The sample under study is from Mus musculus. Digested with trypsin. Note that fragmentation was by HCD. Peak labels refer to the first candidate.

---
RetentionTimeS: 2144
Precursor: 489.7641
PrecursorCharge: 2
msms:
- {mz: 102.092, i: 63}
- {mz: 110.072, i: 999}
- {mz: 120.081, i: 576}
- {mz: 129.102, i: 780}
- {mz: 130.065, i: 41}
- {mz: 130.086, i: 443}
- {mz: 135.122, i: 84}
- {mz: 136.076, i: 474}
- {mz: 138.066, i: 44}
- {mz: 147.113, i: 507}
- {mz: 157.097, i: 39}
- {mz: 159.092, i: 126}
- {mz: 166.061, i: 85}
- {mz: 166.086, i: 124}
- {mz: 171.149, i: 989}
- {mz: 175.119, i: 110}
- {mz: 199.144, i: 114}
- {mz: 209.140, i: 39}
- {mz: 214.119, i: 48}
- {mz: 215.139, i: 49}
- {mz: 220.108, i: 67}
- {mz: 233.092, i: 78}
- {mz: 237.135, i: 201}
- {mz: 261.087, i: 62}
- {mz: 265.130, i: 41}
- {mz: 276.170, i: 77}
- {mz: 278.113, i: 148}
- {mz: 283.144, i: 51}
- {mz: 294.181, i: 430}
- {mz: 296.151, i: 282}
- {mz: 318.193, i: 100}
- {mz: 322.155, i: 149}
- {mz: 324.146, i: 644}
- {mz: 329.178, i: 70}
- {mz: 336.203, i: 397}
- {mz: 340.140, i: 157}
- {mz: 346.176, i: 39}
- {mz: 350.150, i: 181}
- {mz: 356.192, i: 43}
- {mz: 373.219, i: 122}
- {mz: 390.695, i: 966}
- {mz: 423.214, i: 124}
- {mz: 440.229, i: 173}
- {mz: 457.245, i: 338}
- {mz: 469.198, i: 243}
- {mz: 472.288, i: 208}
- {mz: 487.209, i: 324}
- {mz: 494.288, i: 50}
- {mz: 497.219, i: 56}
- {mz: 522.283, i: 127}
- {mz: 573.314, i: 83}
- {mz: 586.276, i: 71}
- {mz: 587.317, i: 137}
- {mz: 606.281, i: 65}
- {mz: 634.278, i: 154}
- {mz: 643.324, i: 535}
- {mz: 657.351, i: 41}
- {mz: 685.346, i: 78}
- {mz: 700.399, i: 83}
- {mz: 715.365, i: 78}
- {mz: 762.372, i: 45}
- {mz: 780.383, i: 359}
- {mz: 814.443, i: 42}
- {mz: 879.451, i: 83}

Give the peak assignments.
  147.113 y1
  294.181 y2
  457.245 y3
  643.324 y4
  780.383 y5
  390.695 y5 2+
  879.451 y6
  440.229 y6 2+
  199.144 b2
  336.203 b3
  522.283 b4
  685.346 b5
  129.102 y1-H2O
  130.086 y1-NH3
  276.170 y2-H2O
  318.193 b3-H2O
  171.149 a2
  494.288 a4
  657.351 a5
  209.140 internal-VH-CO
  237.135 internal-VH
  296.151 internal-HW-CO
  322.155 internal-WY-CO
  324.146 internal-HW
  350.150 internal-WY
  423.214 internal-VHW
  487.209 internal-HWY
  497.219 internal-WYF
  586.276 internal-VHWY
  634.278 internal-HWYF
  110.072 immonium H
  120.081 immonium F
  136.076 immonium Y
  159.092 immonium W

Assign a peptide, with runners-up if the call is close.
VVHWYFK
Assignment confidence: 99%
Other candidates: none found

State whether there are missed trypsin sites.
Zero.